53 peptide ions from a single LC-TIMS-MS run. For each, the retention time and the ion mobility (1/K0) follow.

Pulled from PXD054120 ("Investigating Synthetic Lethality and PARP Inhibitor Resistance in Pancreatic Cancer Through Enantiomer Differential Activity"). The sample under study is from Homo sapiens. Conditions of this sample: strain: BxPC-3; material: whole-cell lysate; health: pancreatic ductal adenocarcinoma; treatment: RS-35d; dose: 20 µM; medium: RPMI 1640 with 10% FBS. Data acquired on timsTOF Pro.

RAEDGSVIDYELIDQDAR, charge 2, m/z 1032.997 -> 1/K0 1.163, RT 35.6 min
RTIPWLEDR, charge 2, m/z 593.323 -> 1/K0 0.901, RT 29.7 min
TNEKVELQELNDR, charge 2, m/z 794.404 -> 1/K0 1.048, RT 22.8 min
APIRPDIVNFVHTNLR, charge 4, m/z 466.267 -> 1/K0 0.847, RT 36.4 min
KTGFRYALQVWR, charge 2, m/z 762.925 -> 1/K0 1.028, RT 33.7 min
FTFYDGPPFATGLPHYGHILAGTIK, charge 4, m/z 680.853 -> 1/K0 0.992, RT 47.2 min
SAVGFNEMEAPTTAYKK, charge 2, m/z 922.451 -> 1/K0 1.160, RT 27.9 min
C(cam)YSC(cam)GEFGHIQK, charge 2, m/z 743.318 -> 1/K0 1.033, RT 20.2 min
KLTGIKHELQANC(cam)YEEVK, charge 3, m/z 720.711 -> 1/K0 0.919, RT 21.6 min
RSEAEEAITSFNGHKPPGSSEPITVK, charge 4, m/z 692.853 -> 1/K0 0.930, RT 27.8 min
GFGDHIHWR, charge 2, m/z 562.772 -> 1/K0 0.887, RT 23.1 min
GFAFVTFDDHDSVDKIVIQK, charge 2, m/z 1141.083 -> 1/K0 1.278, RT 42.0 min
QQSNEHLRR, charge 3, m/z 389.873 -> 1/K0 0.734, RT 5.9 min
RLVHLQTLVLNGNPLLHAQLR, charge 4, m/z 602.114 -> 1/K0 0.944, RT 39.3 min
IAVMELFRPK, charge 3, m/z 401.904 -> 1/K0 0.748, RT 37.9 min
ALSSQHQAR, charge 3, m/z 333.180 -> 1/K0 0.678, RT 6.6 min
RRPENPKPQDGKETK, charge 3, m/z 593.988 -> 1/K0 0.813, RT 6.6 min
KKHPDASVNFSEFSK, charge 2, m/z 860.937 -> 1/K0 1.070, RT 20.1 min
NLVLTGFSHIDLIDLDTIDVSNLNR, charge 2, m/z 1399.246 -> 1/K0 1.391, RT 57.3 min
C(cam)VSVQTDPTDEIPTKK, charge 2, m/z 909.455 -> 1/K0 1.142, RT 24.5 min
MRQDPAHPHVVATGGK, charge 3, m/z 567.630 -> 1/K0 0.908, RT 12.3 min
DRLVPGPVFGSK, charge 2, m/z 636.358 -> 1/K0 0.930, RT 30.2 min
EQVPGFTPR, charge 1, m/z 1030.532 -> 1/K0 1.065, RT 20.4 min
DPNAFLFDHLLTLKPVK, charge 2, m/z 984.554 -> 1/K0 1.242, RT 43.7 min
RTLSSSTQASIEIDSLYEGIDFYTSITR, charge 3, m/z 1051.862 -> 1/K0 1.064, RT 58.7 min
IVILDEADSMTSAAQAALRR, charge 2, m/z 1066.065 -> 1/K0 1.274, RT 46.3 min
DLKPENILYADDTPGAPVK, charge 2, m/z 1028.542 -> 1/K0 1.195, RT 37.4 min
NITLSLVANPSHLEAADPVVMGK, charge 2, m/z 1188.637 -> 1/K0 1.365, RT 44.1 min
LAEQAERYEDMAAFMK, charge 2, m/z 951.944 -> 1/K0 1.161, RT 35.8 min
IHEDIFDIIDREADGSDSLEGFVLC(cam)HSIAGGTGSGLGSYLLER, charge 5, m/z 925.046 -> 1/K0 0.921, RT 58.7 min
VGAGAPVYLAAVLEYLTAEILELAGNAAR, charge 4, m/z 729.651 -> 1/K0 1.005, RT 58.8 min
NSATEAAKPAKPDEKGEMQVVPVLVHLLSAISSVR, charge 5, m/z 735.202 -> 1/K0 1.016, RT 56.1 min
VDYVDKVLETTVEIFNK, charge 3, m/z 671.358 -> 1/K0 0.874, RT 57.5 min
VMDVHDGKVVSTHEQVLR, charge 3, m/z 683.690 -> 1/K0 0.958, RT 21.4 min
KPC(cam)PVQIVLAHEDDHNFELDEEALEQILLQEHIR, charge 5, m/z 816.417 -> 1/K0 1.052, RT 50.6 min
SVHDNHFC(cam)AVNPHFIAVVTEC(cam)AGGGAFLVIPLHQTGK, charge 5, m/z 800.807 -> 1/K0 1.099, RT 47.6 min
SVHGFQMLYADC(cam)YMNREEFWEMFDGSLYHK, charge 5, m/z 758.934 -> 1/K0 1.009, RT 51.5 min
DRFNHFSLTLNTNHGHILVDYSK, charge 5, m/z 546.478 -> 1/K0 0.876, RT 33.9 min
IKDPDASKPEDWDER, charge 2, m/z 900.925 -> 1/K0 1.098, RT 20.2 min
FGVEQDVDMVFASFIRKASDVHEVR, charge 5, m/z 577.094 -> 1/K0 0.866, RT 53.0 min
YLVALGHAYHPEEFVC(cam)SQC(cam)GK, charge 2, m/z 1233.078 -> 1/K0 1.293, RT 33.7 min
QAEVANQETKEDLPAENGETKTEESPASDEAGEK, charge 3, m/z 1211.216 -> 1/K0 1.146, RT 21.4 min
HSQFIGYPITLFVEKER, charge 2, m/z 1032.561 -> 1/K0 1.229, RT 42.2 min
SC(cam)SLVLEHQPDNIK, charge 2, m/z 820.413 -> 1/K0 1.100, RT 24.3 min
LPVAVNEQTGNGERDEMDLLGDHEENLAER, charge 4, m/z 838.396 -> 1/K0 1.067, RT 36.2 min
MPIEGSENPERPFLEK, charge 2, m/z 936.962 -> 1/K0 1.159, RT 30.1 min
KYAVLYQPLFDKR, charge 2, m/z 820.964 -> 1/K0 1.099, RT 31.2 min
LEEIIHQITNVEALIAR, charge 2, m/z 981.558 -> 1/K0 1.191, RT 50.5 min
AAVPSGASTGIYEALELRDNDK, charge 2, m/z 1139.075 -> 1/K0 1.337, RT 37.5 min
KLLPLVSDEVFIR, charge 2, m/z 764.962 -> 1/K0 1.080, RT 43.5 min
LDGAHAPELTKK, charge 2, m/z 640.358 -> 1/K0 0.993, RT 15.3 min
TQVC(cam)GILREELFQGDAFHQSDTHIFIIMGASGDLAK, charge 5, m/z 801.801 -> 1/K0 0.994, RT 58.0 min
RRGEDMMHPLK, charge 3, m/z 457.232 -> 1/K0 0.778, RT 14.1 min